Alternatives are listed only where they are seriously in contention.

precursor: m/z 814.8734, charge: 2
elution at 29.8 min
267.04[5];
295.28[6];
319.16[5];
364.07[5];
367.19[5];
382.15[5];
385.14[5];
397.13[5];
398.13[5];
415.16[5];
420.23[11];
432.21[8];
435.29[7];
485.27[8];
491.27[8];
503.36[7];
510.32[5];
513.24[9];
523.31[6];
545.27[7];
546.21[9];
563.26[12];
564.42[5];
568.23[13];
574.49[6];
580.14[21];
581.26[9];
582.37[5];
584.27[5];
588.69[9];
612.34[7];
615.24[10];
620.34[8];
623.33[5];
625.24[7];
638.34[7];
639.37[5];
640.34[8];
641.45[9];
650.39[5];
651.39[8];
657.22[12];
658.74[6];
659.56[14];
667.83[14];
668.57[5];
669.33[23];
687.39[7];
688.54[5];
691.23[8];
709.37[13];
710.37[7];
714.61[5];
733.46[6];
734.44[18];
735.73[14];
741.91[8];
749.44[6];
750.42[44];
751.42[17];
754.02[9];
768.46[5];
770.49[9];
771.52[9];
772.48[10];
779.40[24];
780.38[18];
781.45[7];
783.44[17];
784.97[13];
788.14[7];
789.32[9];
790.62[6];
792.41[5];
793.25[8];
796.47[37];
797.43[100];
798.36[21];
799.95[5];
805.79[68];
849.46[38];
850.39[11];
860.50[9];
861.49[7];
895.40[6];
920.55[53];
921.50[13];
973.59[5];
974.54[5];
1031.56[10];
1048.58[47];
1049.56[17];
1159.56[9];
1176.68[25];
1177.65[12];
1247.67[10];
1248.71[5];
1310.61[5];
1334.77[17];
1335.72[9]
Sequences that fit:
* YMSAQQADNEATTAK (confidence 90%)
Chemical formula: C66H105N19O27S
Monoisotopic mass: 1627.7148 Da
Intensity explained: 39%
Bonds covered: 12 of 14
Source protein: Secretion protein (BAE27_15820, A0A1E7YII5)
Protein positions: 135-149
Protein's organism: Acidithiobacillus caldus
Residues the ladder does not order: T13-K15
Fragment assignments: 805.79 -> precursor-H2O++, 920.55 -> y9, 1048.58 -> y10, 849.46 -> y8, 1176.68 -> y11, 734.44 -> y7, 1334.77 -> y13, 1049.56 -> y10 M+1, 667.83 -> y13++, 921.50 -> y9 M+1, 709.37 -> b6, 563.26 -> b5-H2O, 1177.65 -> y11 M+1, 420.23 -> y4, 850.39 -> y8 M+1, 1031.56 -> y10-NH3, 1247.67 -> y12, 1159.56 -> y11-NH3, 1335.72 -> y13 M+1, 581.26 -> b5, 620.34 -> y6, 491.27 -> y5, 710.37 -> b6 M+1, 435.29 -> b4-H2O, 733.46 -> y14++, 895.40 -> b8, 295.28 -> b2, 1310.61 -> b12, 319.16 -> y3, 382.15 -> b3, 1248.71 -> y12 M+1

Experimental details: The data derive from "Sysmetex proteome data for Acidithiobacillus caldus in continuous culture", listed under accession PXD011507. The sample derives from Acidithiobacillus caldus. Conditions of this sample: strain: DSM 8584; genome: GCF_000175575.2; setting: axenic continuous culture, 38 °C; medium: Mackintosh basal salt medium with 5 mM potassium tetrathionate, pH 2.0. Digestion of the proteins employed trypsin. The mass spectrometer used was LTQ Orbitrap Elite, with CID as the fragmentation method. Fragment tolerance: 0.5 m/z.